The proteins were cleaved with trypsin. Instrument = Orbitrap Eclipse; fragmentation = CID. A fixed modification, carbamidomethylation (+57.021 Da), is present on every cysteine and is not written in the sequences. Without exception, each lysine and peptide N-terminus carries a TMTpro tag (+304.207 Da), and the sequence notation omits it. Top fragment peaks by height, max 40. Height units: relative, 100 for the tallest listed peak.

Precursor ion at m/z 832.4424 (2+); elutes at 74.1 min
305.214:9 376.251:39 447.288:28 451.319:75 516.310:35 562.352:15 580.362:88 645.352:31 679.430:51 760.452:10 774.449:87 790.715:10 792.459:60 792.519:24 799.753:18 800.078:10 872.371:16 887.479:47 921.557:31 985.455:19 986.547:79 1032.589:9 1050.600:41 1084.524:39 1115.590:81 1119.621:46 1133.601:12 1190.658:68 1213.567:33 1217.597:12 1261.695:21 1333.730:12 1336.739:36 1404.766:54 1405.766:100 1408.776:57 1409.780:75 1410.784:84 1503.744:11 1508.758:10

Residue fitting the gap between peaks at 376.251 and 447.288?
For a gap of 71.037, the match is alanine (A), with residue mass 71.037.

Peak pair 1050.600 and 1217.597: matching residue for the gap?
The gap amounts to 166.997; the matching residue is serine (S) with phosphorylation at residue mass 166.998.

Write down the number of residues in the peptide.
Length: 9 residues.

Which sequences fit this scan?
AAS[Phospho]EELVEK (prob. 99%)

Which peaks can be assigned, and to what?
whole tag at 305.214; b1 at 376.251; b2 at 447.288; y1 at 451.319; b3-H3PO4 at 516.310; y2-H2O at 562.352; y2 at 580.362; b4-H3PO4 at 645.352; y3 at 679.430; y4 at 792.519; b5 at 872.371; b6-H3PO4 at 887.479; y5 at 921.557; b6 at 985.455; b7-H3PO4 at 986.547; y6-H2O at 1032.589; y6 at 1050.600; b7 at 1084.524; b8-H3PO4 at 1115.590; y7-H3PO4 at 1119.621; y8-H3PO4 at 1190.658; b8 at 1213.567; y7 at 1217.597

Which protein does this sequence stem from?
FYVE, RhoGEF and PH domain-containing protein 6 (Fgd6, Q69ZL1), residues 492 to 500.

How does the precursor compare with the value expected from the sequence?
m/z (calc) = 832.4436; error = -1.5 ppm.